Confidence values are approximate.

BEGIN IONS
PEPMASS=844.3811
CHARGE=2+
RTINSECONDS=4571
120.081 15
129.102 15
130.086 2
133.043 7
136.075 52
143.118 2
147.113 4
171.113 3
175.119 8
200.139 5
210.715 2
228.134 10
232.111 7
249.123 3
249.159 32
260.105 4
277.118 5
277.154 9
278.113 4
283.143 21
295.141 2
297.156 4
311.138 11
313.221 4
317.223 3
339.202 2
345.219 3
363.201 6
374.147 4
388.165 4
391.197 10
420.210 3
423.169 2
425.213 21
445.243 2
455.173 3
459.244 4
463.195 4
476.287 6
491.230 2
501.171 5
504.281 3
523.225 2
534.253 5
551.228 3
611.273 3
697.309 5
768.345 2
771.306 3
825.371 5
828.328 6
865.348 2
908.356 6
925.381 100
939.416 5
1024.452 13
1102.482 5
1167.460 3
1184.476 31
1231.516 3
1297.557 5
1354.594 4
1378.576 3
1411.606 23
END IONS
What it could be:
* YIGGIC[Carbamidomethyl]VPGC[Carbamidomethyl]ADYSR, probability 99%
Theoretical neutral mass: 1686.7494 Da; Explained intensity: 70%; Cleavages seen: 11 of 14; Order taken from the database: Y1-I2, A11-D12, Y13-S14
Assigned peaks: y8 = 925.381 | imm. Y = 136.075 | a2 = 249.159 | y10 = 1184.476 | y13 = 1411.606 | y3 = 425.213 | y9 = 1024.452 | b4 = 391.197 | int. IGG = 228.134 | b2 = 277.154 | y1 = 175.119 | imm. C(cam) = 133.043 | int. C[Carbamidomethyl]V-CO = 232.111 | y7 = 828.328 | a4 = 363.201 | y8-NH3 = 908.356 | a5 = 476.287 | y11 = 1297.557 | int. PGC[Carbamidomethyl]AD = 501.171 | y8^2 = 463.195 | int. GGIC[Carbamidomethyl] = 388.165 | int. C[Carbamidomethyl]V = 260.105 | y12 = 1354.594 | y10-NH3 = 1167.460 | int. IG = 171.113 | y5 = 611.273 | b5 = 504.281 | y6 = 771.306 | int. IG-CO = 143.118

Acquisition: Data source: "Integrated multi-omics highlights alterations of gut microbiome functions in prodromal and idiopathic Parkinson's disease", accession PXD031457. Experimental condition: organism: human gut metagenome; material: feces. Proteolysis was carried out with trypsin. The measurements were made on Q Exactive HF.